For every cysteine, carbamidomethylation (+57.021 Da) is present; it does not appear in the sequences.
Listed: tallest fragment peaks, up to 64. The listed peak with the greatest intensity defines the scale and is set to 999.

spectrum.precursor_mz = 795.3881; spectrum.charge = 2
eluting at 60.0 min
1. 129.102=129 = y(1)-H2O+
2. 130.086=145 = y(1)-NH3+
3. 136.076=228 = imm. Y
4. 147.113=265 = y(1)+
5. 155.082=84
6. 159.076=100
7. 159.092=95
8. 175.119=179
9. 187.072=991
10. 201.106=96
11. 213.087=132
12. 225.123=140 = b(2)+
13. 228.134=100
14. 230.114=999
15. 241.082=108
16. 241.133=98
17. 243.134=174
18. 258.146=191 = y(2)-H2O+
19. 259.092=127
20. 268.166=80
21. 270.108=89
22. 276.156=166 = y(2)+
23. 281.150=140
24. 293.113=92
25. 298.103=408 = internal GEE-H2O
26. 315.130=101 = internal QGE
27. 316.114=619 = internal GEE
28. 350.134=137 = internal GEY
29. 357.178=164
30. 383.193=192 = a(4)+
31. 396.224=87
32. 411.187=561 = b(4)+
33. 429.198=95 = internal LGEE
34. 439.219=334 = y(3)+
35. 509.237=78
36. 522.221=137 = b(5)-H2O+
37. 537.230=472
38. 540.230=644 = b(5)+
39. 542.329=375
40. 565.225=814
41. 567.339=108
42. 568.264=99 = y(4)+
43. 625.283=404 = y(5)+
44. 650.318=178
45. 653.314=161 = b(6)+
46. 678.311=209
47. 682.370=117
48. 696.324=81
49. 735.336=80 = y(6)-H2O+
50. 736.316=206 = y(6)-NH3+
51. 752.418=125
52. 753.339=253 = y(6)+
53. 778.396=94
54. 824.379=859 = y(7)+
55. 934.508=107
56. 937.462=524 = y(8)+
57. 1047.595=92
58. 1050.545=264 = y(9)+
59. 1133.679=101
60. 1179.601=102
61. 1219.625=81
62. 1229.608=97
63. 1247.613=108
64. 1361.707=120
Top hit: [Gln->pyro-Glu]-QLGEELLAQGEYEK
Estimated confidence: 0.99
Mods: cyclisation to pyroglutamate on the N-terminus
Molecular formula: C70H108N16O26
Calculated mass: 1588.7621 Da
Mass error: -0.3 ppm
Share of listed intensity explained: 50%
Order taken from the database: Q1-L2, G3-E4

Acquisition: Biological source: Homo sapiens. Sample conditions: clinical group: histologically normal; time: adult; material: monocytes; extract: basic reversed-phase peptide fractionation; method: basic reversed-phase fractionation, LTQ Orbitrap Elite; fraction: 20. These are HCD spectra.